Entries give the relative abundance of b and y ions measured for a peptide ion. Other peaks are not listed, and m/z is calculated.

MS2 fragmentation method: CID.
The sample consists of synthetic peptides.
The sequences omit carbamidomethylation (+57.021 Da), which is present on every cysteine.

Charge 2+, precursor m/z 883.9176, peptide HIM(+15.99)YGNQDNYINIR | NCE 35
251.150 0.118 b2
288.203 0.059 y2
402.246 0.235 y3
515.330 0.294 y4
561.249 0.118 b4
678.393 0.177 y5
685.328 0.118 y11++
732.313 0.118 b6
758.846 0.059 y12++
792.436 0.882 y6
815.388 0.235 y13++
860.372 0.118 b7
907.463 0.294 y7
975.399 0.529 b8
1035.522 0.235 y8
1089.442 0.118 b9
1149.565 0.235 y9
1206.586 0.647 y10
1252.505 0.177 b10
1365.589 0.177 b11
1369.650 0.706 y11
1516.685 1.000 y12
1592.716 0.118 b13

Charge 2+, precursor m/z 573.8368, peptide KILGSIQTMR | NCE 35
175.119 0.020 y1
242.186 0.060 b2
306.159 0.010 y2
355.270 0.060 b3
407.207 0.040 y3
412.292 0.020 b4
453.247 0.030 y8++
486.781 0.040 b9++
499.324 0.060 b5
509.789 0.020 y9++
535.266 0.070 y4
612.408 0.030 b6
648.350 0.070 y5
735.382 0.100 y6
740.466 0.020 b7
792.403 0.500 y7
841.514 0.020 b8
905.487 1.000 y8
972.555 0.050 b9
1018.571 0.420 y9

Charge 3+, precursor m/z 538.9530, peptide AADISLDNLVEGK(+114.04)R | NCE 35
258.108 0.130 b3
351.698 0.020 y5++
371.193 0.100 b4
408.240 0.010 y6++
458.225 0.050 b5
465.262 0.030 y7++
474.278 0.070 y3
522.775 0.090 y8++
571.309 0.020 b6
579.317 0.200 y9++
603.321 0.130 y4
622.833 0.990 y10++
679.375 0.330 y11++
686.336 0.010 b7
702.389 0.050 y5
736.889 1.000 y12++
772.407 0.100 y13++
800.378 0.020 b8
913.463 0.040 b9

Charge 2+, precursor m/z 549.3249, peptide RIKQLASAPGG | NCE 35
230.114 0.480 y3
270.192 0.010 b2
301.151 0.050 y4
355.737 0.020 b6++
398.287 0.040 b3
399.253 0.010 b7++
434.772 0.050 b8++
459.220 0.020 y6
471.274 0.020 y10++
483.298 0.080 b9++
511.809 0.090 b10++
526.346 0.090 b4
572.304 0.020 y7
639.430 0.050 b5
700.362 0.010 y8
710.467 0.140 b6
797.499 0.060 b7
868.536 1.000 b8

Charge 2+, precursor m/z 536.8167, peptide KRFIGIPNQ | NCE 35
261.119 0.040 y2
285.203 0.020 b2
358.172 0.820 y3
406.761 0.020 b7++
432.272 0.020 b3
463.782 0.130 b8++
472.769 0.050 y8++
528.278 0.450 y5
545.356 0.040 b4
602.377 0.030 b5
715.461 1.000 b6
788.430 0.020 y7
812.514 0.020 b7
926.557 0.070 b8
944.531 0.030 y8

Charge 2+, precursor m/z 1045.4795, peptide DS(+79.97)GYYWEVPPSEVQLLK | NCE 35
503.117 0.010 b4
666.181 0.030 b5
852.260 0.030 b6
913.535 0.020 y8
981.303 0.080 b7
987.966 0.020 y16++
1010.588 1.000 y9
1080.371 0.480 b8
1109.656 0.060 y10
1238.699 0.020 y11
1424.778 0.020 y12

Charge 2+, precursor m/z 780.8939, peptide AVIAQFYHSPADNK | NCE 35
261.156 0.340 y2
284.197 0.130 b3
355.234 0.120 b4
376.183 0.100 y3
384.685 0.040 y7++
447.220 0.060 y4
465.745 0.040 b8++
466.217 0.040 y8++
483.293 0.080 b5
509.261 0.020 b9++
539.751 0.020 y9++
544.273 0.650 y5
593.306 0.070 b11++
603.781 0.140 y10++
630.361 0.150 b6
631.305 0.970 y6
639.299 0.510 y11++
650.820 0.070 b12++
695.841 1.000 y12++
707.841 0.080 b13++
745.375 0.180 y13++
768.363 0.320 y7
793.424 0.080 b7
930.483 0.660 b8
931.427 0.840 y8
1017.515 0.670 b9
1078.495 0.570 y9
1185.605 0.170 b11
1206.554 0.150 y10
1277.591 0.240 y11
1300.632 0.790 b12
1390.675 0.100 y12
1414.675 0.130 b13

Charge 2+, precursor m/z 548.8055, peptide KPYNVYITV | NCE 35
219.134 0.430 y2
226.155 0.020 b2
332.218 0.050 y3
383.200 0.020 b6++
389.218 0.020 b3
439.742 0.080 b7++
490.266 0.780 b8++
495.281 0.070 y4
503.261 0.050 b4
602.330 0.110 b5
765.393 0.160 b6
871.456 0.020 y7
878.477 1.000 b7
979.525 0.290 b8

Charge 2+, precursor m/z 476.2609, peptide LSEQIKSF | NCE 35
166.086 0.424 y1
201.123 0.224 b2
253.118 0.459 y2
311.682 0.165 y5++
330.166 0.071 b3
350.205 0.035 b6++
376.203 0.118 y6++
381.213 0.518 y3
393.721 0.306 b7++
419.719 0.106 y7++
458.225 1.000 b4
494.297 0.294 y4
571.309 0.353 b5
622.356 0.318 y5
699.404 0.294 b6
751.398 0.553 y6
786.436 0.424 b7
838.430 0.235 y7

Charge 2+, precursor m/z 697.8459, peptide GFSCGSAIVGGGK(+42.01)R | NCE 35
205.097 0.010 b2
292.129 0.020 b3
345.224 0.040 y2
364.724 0.020 y7++
400.243 0.020 y8++
402.246 0.070 y3
443.759 0.030 y9++
452.160 0.050 b4
459.267 0.170 y4
472.270 0.020 y10++
509.181 0.080 b5
516.289 1.000 y5
552.285 0.130 y11++
595.801 0.210 y12++
596.213 0.130 b6
610.790 0.040 b13++
615.357 0.710 y6
667.250 0.170 b7
669.335 0.370 y13++
728.441 0.270 y7
780.334 0.280 b8
799.478 0.240 y8
879.403 0.540 b9
886.510 0.130 y9
936.424 0.120 b10
943.532 0.200 y10
993.446 0.070 b11
1050.467 0.030 b12
1103.563 0.050 y11
1190.595 0.030 y12
1220.573 0.080 b13

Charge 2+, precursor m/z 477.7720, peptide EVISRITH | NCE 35
156.077 0.680 y1
229.118 0.380 b2
257.124 0.230 y2
263.658 0.020 y4++
307.174 0.080 y5++
342.202 0.080 b3
363.716 0.820 y6++
370.208 0.110 y3
400.237 0.490 b7++
413.251 0.310 y7++
429.234 0.050 b4
526.310 0.110 y4
585.336 0.100 b5
613.342 0.790 y5
698.420 0.270 b6
726.426 1.000 y6
799.467 0.960 b7
825.494 0.020 y7

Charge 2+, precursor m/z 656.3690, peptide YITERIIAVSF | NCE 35
253.118 0.690 y2
352.187 0.060 y3
378.202 0.010 b3
423.224 0.160 y4
480.779 0.060 b8++
507.245 0.020 b4
530.313 0.220 b9++
536.308 0.040 y5
573.830 0.180 b10++
574.837 0.190 y10++
776.430 0.050 b6
889.514 0.400 b7
934.536 0.030 y8
960.551 0.190 b8
1059.620 1.000 b9
1146.652 0.030 b10

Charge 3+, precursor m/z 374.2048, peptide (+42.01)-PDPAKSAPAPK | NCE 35
147.113 0.080 y1
158.105 0.020 y3++
206.631 0.310 y4++
242.150 0.080 y5++
244.166 0.290 y2
255.098 0.010 b2
276.145 0.220 b5++
285.666 0.130 y6++
315.203 0.110 y3
319.661 0.150 b6++
349.713 0.370 y7++
352.150 0.120 b3
355.179 0.660 b7++
385.232 0.060 y8++
403.706 0.060 b8++
412.255 1.000 y4
423.187 0.190 b4
433.758 0.090 y9++
439.224 0.350 b9++
483.293 0.340 y5
487.751 0.160 b10++
491.272 0.270 y10++
551.282 0.160 b5
570.325 0.410 y6
638.314 0.020 b6
698.420 0.020 y7
709.352 0.040 b7
877.441 0.010 b9